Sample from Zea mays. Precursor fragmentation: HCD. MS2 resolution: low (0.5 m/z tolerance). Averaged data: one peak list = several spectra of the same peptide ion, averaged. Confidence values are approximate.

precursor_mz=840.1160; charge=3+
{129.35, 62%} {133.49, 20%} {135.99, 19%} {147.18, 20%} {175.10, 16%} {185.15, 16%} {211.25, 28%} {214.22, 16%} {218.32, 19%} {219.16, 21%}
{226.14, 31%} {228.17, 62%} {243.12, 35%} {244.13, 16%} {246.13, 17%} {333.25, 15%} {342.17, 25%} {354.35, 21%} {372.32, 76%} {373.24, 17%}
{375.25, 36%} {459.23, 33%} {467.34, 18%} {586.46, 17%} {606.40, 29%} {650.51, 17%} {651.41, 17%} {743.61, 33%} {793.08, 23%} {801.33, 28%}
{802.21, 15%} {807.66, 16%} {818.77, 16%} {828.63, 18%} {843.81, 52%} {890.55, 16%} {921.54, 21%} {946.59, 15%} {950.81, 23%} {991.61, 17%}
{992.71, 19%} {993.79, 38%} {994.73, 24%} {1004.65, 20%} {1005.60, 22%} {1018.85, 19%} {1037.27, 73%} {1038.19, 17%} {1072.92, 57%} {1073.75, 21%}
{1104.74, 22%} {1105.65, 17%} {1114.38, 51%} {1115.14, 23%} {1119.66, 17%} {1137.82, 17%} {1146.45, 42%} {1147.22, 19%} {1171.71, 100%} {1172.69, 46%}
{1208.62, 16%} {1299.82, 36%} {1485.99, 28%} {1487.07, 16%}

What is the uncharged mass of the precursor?
2517.326 Da, from (m/z − 1.00728) × 3.

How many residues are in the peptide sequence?
A total of 25 residues.

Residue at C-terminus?
Lysine (K).

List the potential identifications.
1. VQM(+15.99)ASSGGVTVSVKPQQLVFSPGAK | 0.99

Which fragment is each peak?
y(1) 147.18, y(2) 218.32, y(4) 372.32, y(5) 459.23, y(6) 606.40, y(9) 946.59, y(11) 1171.71, y(11)^2+ 586.46, y(12) 1299.82, y(12)^2+ 650.51, y(13)^3+ 467.34, y(14) 1485.99, y(14)^2+ 743.61, y(15)^2+ 793.08, y(16)^2+ 843.81, y(18)^2+ 921.54, y(20)^2+ 993.79, y(21)^2+ 1037.27, y(22)^2+ 1072.92, y(23)^2+ 1146.45, b(2) 228.17, b(3) 375.25, y(4)-H2O 354.35, b(2)-NH3 211.25, a(11) 1005.60, y(4) isotope 373.24, y(11) isotope 1172.69, y(14) isotope 1487.07

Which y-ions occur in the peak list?
y1, y2, y4, y5, y6, y9, y11, y12, y13, y14, y15, y16, y18, y20, y21, y22 and y23.

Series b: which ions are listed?
b2 and b3.

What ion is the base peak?
The peak at m/z 1171.71 is the ion y(11), which here means the last 11 residues (PQQLVFSPGAK), charge 1+.